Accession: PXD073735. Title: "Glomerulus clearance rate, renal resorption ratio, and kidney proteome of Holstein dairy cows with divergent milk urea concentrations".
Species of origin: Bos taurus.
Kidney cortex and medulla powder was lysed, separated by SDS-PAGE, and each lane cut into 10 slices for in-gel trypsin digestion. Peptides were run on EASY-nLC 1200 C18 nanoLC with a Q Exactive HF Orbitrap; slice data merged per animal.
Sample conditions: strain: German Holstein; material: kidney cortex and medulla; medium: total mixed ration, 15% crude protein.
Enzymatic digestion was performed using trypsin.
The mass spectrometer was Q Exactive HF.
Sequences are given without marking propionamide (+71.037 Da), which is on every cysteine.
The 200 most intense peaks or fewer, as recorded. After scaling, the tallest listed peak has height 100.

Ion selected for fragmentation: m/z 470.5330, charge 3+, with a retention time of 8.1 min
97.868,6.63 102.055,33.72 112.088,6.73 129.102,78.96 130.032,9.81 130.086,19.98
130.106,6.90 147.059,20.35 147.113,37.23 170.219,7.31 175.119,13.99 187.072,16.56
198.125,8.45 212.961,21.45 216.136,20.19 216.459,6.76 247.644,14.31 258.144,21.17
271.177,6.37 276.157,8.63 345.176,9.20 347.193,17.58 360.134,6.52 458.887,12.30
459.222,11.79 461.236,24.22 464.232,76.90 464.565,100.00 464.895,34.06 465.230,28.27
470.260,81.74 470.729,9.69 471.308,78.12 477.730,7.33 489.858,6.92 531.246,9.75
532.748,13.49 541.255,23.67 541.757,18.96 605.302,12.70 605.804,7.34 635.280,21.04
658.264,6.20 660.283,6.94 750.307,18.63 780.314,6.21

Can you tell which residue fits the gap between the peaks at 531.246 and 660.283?
The match is glutamate (E): gap 129.037, residue mass 129.043.

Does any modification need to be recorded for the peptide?
None.

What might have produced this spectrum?
SKEEGEDCNAEK (prob. 0.99)

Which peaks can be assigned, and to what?
102.06 -> Imm-E | 129.10 -> y_1-H2O | 130.09 -> y_1-NH3 | 130.11 -> y_1-H2O M+1 | 147.11 -> y_1 | 198.13 -> b_2-H2O | 216.14 -> b_2 | 258.14 -> y_2-H2O | 276.16 -> y_2 | 345.18 -> b_3 | 347.19 -> y_3 | 360.13 -> int(CNA) | 461.24 -> y_4 | 531.25 -> b_5 | 635.28 -> y_5 | 660.28 -> b_6 | 750.31 -> y_6

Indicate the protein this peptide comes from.
Calcium uptake protein 1, mitochondrial (MICU1, Q0IIL1), residues 76 to 87.

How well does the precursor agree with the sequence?
The calculated value is m/z 470.5332, and the resulting error is -0.3 ppm.

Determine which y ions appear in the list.
y1, y2, y3, y4, y5 and y6.

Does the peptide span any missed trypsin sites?
Missed cleavage count: 1; located after K2.